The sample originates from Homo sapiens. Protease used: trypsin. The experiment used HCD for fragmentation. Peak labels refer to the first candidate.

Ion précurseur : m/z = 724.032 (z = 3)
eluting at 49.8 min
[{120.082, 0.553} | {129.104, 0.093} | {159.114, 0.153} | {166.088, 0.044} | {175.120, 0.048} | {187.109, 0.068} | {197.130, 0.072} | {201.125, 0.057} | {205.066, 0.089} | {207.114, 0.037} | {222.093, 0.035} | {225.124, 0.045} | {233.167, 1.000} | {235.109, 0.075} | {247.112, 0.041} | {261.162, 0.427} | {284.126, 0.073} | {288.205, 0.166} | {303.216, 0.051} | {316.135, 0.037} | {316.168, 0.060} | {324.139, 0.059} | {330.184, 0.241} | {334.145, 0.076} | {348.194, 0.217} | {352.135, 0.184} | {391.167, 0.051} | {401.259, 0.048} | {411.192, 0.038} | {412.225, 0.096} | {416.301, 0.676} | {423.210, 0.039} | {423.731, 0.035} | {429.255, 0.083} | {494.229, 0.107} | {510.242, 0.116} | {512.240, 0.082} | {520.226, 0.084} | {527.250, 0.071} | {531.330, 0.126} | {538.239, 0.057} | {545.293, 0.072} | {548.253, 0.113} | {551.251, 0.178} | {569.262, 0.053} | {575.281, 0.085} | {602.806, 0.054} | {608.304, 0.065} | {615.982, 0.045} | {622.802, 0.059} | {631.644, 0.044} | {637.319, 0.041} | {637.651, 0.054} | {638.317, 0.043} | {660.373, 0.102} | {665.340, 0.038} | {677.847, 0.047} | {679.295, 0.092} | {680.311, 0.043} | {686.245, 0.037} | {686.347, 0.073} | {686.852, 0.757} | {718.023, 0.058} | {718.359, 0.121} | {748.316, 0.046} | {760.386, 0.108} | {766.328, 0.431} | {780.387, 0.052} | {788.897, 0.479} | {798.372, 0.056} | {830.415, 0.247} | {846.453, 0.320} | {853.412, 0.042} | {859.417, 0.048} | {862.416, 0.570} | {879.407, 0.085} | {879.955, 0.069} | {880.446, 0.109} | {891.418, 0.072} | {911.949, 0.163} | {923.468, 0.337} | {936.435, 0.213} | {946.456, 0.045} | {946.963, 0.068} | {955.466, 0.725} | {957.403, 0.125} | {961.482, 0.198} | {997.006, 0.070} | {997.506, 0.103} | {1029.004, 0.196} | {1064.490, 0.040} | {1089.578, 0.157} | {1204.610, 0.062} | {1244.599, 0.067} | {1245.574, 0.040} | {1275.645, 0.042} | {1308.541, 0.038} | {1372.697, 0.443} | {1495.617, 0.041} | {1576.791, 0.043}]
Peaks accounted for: 303.216 -> y2, 416.301 -> y3, 531.330 -> y4, 660.373 -> y5, 846.453 -> y6, 423.731 -> y6++, 961.482 -> y7, 1089.578 -> y8, 545.293 -> y8++, 1204.610 -> y9, 602.806 -> y9++, 1275.645 -> y10, 1372.697 -> y11, 686.852 -> y11++, 760.386 -> y12++, 1576.791 -> y13, 788.897 -> y13++, 862.416 -> y14++, 911.949 -> y15++, 608.304 -> y15+++, 955.466 -> y16++, 1029.004 -> y17++, 261.162 -> b2, 348.194 -> b3, 129.104 -> y1-H2O, 677.847 -> y11-H2O++, 830.415 -> y14-CH4SO++, 853.412 -> y14-H2O++, 879.955 -> y15-CH4SO++, 923.468 -> y16-CH4SO++, 946.456 -> y16-H2O++, 997.006 -> y17-CH4SO++, 330.184 -> b3-H2O, 429.255 -> b4-H2O, 780.387 -> b7-H2O, 233.167 -> a2, 718.023 -> prec-H2O+++, 718.359 -> prec-NH3+++, 159.114 -> internal SV-CO, 187.109 -> internal SV, 205.066 -> internal M(ox)G, 207.114 -> internal FS-CO, 235.109 -> internal FS, 247.112 -> internal VM(ox), 284.126 -> internal PAD, 316.135 -> internal SVM(ox)-H2O, 316.168 -> internal FPA, 334.145 -> internal SVM(ox), 352.135 -> internal M(ox)GF, 391.167 -> internal SVM(ox)G, 412.225 -> internal PADK, 527.250 -> internal PADKD, 120.082 -> imm. F, 946.963 -> y16-H2O++ iso1, 997.506 -> y17-CH4SO++ iso1
Peptide: IFSVM(ox)GFPADKDWEDIRK (confident, 99%)
Elemental formula: C99H148N24O29S
Theoretical neutral mass: 2169.0565 Da
Protein match: Cyclin-dependent kinase 19 (CDK19, Q9BWU1)
Location: 255-272
Precursor neutral mass: 2169.074 Da